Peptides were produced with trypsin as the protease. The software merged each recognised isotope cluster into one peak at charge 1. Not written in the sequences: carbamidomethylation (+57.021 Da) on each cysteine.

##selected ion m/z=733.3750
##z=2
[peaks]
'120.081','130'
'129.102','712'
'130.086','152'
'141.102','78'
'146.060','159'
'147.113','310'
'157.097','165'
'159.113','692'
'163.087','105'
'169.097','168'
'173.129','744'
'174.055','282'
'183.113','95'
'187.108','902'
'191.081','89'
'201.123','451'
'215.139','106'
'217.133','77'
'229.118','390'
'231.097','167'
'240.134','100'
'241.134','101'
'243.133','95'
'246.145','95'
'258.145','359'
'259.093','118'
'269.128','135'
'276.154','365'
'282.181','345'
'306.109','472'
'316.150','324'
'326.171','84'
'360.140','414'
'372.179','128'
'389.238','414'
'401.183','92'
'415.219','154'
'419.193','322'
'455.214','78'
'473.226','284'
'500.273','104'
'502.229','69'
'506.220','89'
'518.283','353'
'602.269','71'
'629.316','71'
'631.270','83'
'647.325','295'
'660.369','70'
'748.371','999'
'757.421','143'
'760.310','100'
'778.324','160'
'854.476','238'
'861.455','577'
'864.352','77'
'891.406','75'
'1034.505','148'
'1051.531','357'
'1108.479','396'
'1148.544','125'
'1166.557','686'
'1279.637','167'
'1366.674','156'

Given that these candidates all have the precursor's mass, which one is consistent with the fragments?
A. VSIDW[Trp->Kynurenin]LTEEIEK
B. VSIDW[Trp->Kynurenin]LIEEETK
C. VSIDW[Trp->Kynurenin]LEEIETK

A
Matches among the b and y ions: 13 for A, 9 for B and 9 for C.

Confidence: 90%
Assignments: y1-H2O = 129.10, y1-NH3 = 130.09, y1 = 147.11, a2 = 159.11, b2-H2O = 169.10, int. SI-CO = 173.13, int. SI-H2O = 183.11, b2 = 187.11, int. SI = 201.12, int. LT = 215.14, int. ID = 229.12, int. TE = 231.10, int. EI = 243.13, y2-H2O = 258.15, int. EE = 259.09, y2 = 276.15, b3-H2O = 282.18, int. DW[Trp->Kynurenin] = 306.11, int. SID = 316.15, int. TEE = 360.14, int. EEI = 372.18, y3 = 389.24, b4 = 415.22, int. IDW[Trp->Kynurenin] = 419.19, int. LTEE = 473.23, y4-H2O = 500.27, y4 = 518.28, y5-H2O = 629.32, y5 = 647.33, y6 = 748.37, y7 = 861.46, y8-NH3 = 1034.51, y8 = 1051.53, y9-H2O = 1148.54, y9 = 1166.56, y10 = 1279.64, y11 = 1366.67